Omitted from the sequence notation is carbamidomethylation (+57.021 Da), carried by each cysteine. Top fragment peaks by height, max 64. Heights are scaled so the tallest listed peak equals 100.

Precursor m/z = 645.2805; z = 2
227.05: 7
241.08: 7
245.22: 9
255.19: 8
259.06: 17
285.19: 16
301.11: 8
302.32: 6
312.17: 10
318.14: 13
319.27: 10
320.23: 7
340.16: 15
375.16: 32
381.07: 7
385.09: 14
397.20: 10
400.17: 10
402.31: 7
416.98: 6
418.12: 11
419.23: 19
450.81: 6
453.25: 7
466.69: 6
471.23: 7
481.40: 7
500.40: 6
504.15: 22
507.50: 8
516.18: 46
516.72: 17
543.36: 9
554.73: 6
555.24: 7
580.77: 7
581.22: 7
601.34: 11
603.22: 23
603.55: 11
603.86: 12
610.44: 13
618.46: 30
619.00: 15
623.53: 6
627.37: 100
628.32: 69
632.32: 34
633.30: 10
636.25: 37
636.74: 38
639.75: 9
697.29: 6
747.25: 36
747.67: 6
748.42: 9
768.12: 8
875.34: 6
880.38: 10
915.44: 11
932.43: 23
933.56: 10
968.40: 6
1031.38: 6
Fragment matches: 516.18: y10++; 636.74: p-H2O++; 747.25: y7; 632.32: y6; 375.16: y3; 932.43: y9; 504.15: y4; 259.06: b2; 340.16: b3-H2O; 915.44: b9; 633.30: y6 iso1; 933.56: y9 iso1; 397.20: b4-H2O; 543.36: b5; 241.08: b2-H2O; 580.77: y11++; 968.40: b10-H2O; 875.34: y8; 466.69: y9++; 697.29: b7-H2O; 1031.38: y10
Rank 1: EEVGQDGAEAER (0.99)
PTMs: none; Molecular formula: C50H80N16O24; Precursor error: -5.2 ppm; Backbone bonds with an ion: 8 of 11; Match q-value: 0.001; From protein: Very-long-chain 3-oxoacyl-CoA synthase (AB1Y20_001326, A0AB34K800); Neutral mass: 1288.546 Da; Residues the ladder does not order: G7-A8, A10-R12

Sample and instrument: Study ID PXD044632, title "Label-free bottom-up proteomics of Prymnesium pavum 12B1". Origin (species): Prymnesium parvum. Sample conditions: strain: 12B1; material: lyophilized cell pellet; extract: tryptic peptides (urea/SDS lysate). The digesting enzyme was trypsin. Spectra from Orbitrap Fusion, fragmentation method CID. Fragment tolerance: 0.5 m/z.